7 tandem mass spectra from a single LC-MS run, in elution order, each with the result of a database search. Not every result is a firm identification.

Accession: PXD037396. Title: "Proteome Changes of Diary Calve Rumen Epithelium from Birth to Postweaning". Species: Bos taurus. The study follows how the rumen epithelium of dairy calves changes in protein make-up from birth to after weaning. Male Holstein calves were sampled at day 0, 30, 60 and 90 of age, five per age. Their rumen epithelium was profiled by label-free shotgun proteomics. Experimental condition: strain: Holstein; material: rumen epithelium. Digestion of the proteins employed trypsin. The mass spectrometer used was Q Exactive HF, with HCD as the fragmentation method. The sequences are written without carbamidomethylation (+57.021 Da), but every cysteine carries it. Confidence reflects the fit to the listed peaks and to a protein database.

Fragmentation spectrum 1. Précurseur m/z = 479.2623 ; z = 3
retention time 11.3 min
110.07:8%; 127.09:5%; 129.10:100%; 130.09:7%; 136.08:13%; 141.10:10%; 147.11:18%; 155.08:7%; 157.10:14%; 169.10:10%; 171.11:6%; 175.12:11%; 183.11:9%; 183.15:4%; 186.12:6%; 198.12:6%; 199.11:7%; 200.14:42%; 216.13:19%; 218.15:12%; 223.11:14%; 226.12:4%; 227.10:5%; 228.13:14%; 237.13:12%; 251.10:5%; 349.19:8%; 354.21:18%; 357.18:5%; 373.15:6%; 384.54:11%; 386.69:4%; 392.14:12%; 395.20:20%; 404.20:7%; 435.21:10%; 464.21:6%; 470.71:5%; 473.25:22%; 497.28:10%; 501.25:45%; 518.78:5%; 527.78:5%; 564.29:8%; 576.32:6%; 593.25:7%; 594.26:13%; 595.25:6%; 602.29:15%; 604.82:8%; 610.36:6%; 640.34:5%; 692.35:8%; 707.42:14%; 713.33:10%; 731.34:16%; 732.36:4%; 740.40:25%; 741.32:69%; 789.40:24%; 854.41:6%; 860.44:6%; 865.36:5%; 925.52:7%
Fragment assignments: 129.10 = a2+, 136.08 = y2-NH3++, 157.10 = b2+, 175.12 = y1+, 200.14 = a3+, 228.13 = b3+, 237.13 = y4++, 473.25 = y4+, 518.78 = y10-H2O++, 527.78 = y10++, 604.82 = y12++, 640.34 = y13++, 740.40 = y7+, 925.52 = y9+
Possible peptides: {"GVAGPEGKPGLQGP[+15.9949]R": "65%", "GVAGPEGKP[+15.9949]GLQGPR": "10%", "something else": "25%"}
The site of the modification is ambiguous.

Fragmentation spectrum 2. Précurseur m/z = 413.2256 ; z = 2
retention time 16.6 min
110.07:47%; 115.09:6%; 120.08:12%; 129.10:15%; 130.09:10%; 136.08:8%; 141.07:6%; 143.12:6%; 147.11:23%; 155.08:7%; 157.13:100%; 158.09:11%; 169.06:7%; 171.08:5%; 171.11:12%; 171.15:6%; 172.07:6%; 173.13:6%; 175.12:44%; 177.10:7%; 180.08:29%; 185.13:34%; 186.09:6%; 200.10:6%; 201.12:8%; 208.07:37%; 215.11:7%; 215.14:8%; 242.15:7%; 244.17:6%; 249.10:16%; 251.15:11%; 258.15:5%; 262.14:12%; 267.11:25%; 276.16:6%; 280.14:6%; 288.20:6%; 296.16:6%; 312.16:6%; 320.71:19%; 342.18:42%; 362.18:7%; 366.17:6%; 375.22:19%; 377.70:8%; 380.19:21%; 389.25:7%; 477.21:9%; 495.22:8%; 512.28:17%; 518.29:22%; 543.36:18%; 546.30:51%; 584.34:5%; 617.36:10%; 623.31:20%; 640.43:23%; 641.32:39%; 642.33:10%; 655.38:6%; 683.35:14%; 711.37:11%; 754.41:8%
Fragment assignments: 110.07 = immonium H, 129.10 = y1-H2O+, 130.09 = y1-NH3+, 147.11 = y1+, 157.13 = a2+, 185.13 = b2+, 249.10 = internal-EH-H2O, 251.15 = internal-HL, 262.14 = y2+, 267.11 = internal-EH, 296.16 = b3-H2O+, 312.16 = y5-H2O++, 362.18 = internal-IEH-H2O, 366.17 = internal-HLD, 375.22 = y3+, 377.70 = y6++, 380.19 = internal-IEH, 495.22 = internal-EHLD, 512.28 = y4+, 546.30 = b5-H2O+, 623.31 = y5-H2O+, 641.32 = y5+, 754.41 = y6+
Possible peptides: {"AIEHLDK": "98%"}

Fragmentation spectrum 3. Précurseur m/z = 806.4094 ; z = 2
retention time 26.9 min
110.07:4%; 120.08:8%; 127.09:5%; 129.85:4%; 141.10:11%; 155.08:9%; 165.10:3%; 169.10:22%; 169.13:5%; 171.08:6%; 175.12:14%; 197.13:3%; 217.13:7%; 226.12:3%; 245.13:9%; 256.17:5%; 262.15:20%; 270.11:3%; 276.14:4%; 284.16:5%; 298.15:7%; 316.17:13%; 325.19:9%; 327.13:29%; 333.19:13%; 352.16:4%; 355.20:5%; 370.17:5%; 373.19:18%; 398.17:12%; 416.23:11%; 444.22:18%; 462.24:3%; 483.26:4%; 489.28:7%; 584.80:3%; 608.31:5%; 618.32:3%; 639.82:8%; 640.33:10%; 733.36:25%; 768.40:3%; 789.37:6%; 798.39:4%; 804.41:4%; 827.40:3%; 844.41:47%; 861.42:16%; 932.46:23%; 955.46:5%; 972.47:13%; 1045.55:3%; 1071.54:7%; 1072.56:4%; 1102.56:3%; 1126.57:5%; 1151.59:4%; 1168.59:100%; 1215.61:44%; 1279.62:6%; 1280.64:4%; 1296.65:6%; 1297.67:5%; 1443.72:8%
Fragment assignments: 120.08 = immonium F, 141.10 = a2+, 169.10 = b2+, 169.13 = internal-PV-CO, 175.12 = y1+, 197.13 = internal-PV, 217.13 = internal-PF-CO, 245.13 = internal-PF, 276.14 = internal-FQ, 298.15 = b3-H2O+, 316.17 = b3+, 325.19 = internal-QPV, 373.19 = internal-PFQ, 416.23 = a4+, 444.22 = b4+, 489.28 = y4+, 584.80 = y10++, 618.32 = y5+, 639.82 = y11-H2O++, 768.40 = b7+, 827.40 = y7-NH3+, 844.41 = y7+, 972.47 = y8+, 1071.54 = y9+, 1168.59 = y10+, 1279.62 = y11-NH3+, 1296.65 = y11+, 1443.72 = y12+
Possible peptides: {"APFQPVQPEESQVR": "99%"}

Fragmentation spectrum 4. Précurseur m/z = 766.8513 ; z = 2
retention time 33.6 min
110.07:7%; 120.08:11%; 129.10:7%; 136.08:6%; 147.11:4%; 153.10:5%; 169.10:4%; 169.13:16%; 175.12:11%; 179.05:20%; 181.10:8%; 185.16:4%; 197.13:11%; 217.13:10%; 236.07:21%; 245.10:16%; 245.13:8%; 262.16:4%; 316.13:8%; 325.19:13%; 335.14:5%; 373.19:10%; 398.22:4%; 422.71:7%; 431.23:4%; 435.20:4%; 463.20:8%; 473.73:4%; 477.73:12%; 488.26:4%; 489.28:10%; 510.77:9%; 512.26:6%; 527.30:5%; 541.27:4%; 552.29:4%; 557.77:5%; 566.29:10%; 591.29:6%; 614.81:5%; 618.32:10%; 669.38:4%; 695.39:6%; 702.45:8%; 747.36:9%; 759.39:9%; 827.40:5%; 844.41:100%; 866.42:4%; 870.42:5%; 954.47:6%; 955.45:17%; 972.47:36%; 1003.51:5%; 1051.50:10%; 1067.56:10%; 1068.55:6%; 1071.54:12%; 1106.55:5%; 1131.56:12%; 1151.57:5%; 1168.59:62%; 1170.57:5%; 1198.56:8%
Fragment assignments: 110.07 = immonium H, 120.08 = immonium F, 179.05 = y1+, 236.07 = y2+, 335.14 = y3+, 398.22 = b3+, 512.26 = b4+, 866.42 = b8+, 1051.50 = b10+, 1170.57 = a11+, 1198.56 = b11+
Possible peptides: {"FLHNPAADQGFVGC": "90%"}

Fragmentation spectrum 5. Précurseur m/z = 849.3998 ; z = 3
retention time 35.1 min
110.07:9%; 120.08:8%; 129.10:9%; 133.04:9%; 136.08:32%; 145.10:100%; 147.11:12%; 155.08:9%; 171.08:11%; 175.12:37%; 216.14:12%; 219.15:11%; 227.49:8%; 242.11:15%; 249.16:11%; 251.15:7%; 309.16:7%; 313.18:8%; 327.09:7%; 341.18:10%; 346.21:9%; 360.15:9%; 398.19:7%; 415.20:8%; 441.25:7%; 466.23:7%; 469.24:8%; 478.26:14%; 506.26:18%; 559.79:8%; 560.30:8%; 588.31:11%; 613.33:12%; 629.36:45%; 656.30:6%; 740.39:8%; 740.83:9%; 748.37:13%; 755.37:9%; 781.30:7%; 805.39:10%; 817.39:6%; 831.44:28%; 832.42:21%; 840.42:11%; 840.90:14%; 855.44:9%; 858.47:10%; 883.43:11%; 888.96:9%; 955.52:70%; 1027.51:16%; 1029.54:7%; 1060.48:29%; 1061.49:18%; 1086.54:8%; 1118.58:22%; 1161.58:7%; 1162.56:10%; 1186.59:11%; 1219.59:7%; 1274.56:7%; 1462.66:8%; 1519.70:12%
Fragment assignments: 120.08 = immonium F, 129.10 = y1-H2O+, 136.08 = immonium Y, 147.11 = y1+, 478.26 = y9++, 832.42 = y15++, 858.47 = y8+, 955.52 = y9+
Possible peptides: {"DFFTEQNLSYSEEPIMEIPGAK isolated at M+1": "50%", "something else": "50%"}

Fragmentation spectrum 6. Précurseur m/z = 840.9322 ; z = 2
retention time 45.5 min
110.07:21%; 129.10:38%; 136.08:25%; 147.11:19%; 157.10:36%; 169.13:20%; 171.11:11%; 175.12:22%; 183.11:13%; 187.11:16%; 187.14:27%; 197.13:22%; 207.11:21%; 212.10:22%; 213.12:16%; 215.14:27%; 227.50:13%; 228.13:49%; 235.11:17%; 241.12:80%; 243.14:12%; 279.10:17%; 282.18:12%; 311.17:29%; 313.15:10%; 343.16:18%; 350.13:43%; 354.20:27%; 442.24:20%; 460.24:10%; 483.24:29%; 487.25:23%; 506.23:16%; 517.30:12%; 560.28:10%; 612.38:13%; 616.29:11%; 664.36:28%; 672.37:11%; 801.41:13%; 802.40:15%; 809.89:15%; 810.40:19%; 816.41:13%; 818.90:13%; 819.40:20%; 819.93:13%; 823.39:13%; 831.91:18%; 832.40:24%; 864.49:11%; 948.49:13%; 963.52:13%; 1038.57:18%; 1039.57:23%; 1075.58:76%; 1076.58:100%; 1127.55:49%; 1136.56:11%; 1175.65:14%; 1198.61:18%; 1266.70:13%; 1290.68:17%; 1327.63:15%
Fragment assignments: 129.10 = a2+, 136.08 = immonium Y, 147.11 = y1+, 157.10 = b2+, 228.13 = b3+, 311.17 = internal-VPN, 313.15 = internal-PNT, 350.13 = internal-AYD, 506.23 = b5+, 517.30 = y4+, 664.36 = y5+, 672.37 = internal-PNTVFL, 864.49 = y7+, 1075.58 = y9+, 1076.58 = y9+ 13C
Possible peptides: {"GVAYDVPNTVFLEQK isolated at M+1": "80%", "GVAYDVPN[+0.9840]TVFLEQK": "10%"}
Either deamidation, or the instrument picked a heavier isotope.

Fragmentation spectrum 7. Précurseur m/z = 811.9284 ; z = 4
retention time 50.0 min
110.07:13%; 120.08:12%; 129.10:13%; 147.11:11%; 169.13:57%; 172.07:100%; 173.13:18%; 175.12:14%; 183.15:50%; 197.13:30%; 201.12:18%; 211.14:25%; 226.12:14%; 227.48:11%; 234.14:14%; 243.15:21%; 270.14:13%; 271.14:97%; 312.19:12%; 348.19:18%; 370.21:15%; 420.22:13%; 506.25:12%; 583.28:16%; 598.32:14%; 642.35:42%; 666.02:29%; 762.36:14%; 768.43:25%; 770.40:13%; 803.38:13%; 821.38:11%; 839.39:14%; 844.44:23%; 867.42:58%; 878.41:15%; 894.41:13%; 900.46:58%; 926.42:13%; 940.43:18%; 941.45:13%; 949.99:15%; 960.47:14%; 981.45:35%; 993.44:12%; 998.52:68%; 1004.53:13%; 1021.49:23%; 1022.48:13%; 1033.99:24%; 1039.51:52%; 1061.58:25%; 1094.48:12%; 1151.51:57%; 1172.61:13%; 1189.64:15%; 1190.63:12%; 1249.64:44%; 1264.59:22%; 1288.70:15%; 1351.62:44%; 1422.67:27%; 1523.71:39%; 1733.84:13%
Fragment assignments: 110.07 = immonium H, 120.08 = immonium F, 129.10 = y1-H2O+, 147.11 = y1+, 173.13 = a2+, 201.12 = b2+, 243.15 = y2-H2O+, 270.14 = b3-H2O+, 348.19 = y3+, 598.32 = y5+, 666.02 = y19+++, 768.43 = y7+, 821.38 = b8-H2O+, 839.39 = b8+, 900.46 = y17++, 940.43 = b9+, 949.99 = y18++, 998.52 = y19++, 1021.49 = b10-H2O+, 1039.51 = b10+, 1061.58 = y10+, 1172.61 = y11-NH3+, 1189.64 = y11+, 1249.64 = b12+, 1288.70 = y12+
Possible peptides: {"LSSGELDHTVPLPVGGFSYVQGHVGLHLSNK": "90%"}